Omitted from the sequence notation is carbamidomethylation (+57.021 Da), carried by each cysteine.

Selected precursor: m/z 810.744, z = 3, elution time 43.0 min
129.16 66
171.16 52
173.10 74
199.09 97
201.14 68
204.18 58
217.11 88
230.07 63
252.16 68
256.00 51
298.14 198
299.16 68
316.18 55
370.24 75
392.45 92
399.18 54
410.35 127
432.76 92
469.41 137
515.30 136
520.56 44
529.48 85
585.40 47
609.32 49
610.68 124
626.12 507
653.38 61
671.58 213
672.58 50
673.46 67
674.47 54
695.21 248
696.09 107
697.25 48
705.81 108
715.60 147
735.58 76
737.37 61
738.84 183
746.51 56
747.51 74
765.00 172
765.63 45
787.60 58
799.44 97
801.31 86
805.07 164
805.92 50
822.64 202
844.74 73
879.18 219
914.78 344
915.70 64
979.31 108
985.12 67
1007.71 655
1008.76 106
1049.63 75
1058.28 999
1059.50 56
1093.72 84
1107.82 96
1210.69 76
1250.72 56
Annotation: y5 515.30, y14(2+) 715.60, y15(2+) 765.00, y16(2+) 822.64, y17(2+) 879.18, y18(2+) 914.78, y19(2+) 979.31, y20(2+) 1007.71, y21(2+) 1058.28, y22(2+) 1107.82, y22(3+) 738.84, b2 217.11, b3 316.18, y1-H2O 129.16, b2-H2O 199.09, b3-H2O 298.14, b4-H2O 399.18, b6-H2O 585.40, y21(3+) or b21(3+) 705.81, precursor-H2O(3+) 805.07
Matches: {"N[Deamidated]TVTGEALDVSQGKEGGRDTPAVK": "secure, 98%"}
Modified residues: deamidation on N1
Molecular formula: C100H168N30O40
Intensity explained: 51%
Backbone bonds with an ion: 10 of 23
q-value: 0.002
Precursor neutral mass: 2429.210 Da
Order taken from the database: N1-T2, S11-D19, T20-K24

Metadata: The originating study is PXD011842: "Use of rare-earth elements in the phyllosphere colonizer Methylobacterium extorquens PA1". The sample is from Methylorubrum extorquens PA1. Sample conditions: strain: PA1; material: bacterial cells. The enzyme used for digestion was trypsin. The fragmentation method was HCD, and the measurements were made on Orbitrap Fusion. MS2 resolution: low (0.5 m/z tolerance).